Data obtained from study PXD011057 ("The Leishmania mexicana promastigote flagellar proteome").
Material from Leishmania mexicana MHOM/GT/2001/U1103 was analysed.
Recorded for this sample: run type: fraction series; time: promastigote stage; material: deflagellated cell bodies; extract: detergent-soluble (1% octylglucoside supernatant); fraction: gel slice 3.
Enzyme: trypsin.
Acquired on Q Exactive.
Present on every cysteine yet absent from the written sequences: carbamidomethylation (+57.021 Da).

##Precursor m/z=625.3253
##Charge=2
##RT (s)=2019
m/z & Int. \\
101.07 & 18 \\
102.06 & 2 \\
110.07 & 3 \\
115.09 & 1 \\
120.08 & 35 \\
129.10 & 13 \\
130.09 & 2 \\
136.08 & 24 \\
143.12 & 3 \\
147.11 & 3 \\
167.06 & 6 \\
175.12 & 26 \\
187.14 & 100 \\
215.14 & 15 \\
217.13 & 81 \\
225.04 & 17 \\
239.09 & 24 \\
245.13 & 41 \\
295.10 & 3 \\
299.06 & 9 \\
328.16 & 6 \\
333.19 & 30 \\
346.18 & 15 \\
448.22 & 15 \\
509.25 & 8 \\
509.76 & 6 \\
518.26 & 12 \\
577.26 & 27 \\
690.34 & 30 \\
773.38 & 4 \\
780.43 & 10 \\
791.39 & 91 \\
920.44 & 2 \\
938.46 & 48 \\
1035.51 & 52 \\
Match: TLPFTLEDASR, firm
Chemical formula: C55H88N14O19
Theoretical neutral mass: 1248.6350 Da
Share of listed intensity explained: 82%
Bonds covered: 8 of 10
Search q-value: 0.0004
Protein: aspartate--tRNA ligase (LMXM_29_0460, E9B0H1)
Location: 172-182
Measured neutral mass: 1248.636 Da
Order taken from the database: T1-L2, A9-S10
Labelled peaks:
175.12 y1 +R
333.19 y3 +AS
448.22 y4 +D
577.26 y5 +E
690.34 y6 +L
791.39 y7 +T
938.46 y8 +F
1035.51 y9 +P
518.26 y9^2
215.14 b2 +TL
773.38 y7-H2O
920.44 y8-H2O
509.25 y9-H2O^2
187.14 a2
217.13 internal PF-CO
245.13 internal PF
328.16 internal PFT-H2O
346.18 internal PFT
102.06 imm. E
120.08 imm. F